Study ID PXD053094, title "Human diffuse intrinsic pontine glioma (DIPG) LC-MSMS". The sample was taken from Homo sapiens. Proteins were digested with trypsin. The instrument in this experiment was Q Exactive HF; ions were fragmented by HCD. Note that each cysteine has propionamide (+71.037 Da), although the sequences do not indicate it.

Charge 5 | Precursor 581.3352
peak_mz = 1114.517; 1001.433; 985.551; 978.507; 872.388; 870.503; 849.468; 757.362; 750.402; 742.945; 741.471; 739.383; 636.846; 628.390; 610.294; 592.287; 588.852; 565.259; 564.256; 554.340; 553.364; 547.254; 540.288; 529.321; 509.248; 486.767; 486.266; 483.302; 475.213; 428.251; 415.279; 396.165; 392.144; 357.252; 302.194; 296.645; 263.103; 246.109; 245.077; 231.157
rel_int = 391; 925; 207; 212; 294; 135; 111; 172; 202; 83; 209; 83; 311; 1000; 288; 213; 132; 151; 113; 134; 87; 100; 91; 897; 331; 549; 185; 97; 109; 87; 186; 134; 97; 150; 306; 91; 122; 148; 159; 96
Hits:
#1 GEKLPDVVLKPPPLFPDTDYKPVPLK, low
Measured neutral mass: 2901.640 Da
Peaks accounted for: y3 (357.252), b4 (428.251), b11++ (588.852), y11++ (636.846), b23+++ (849.468)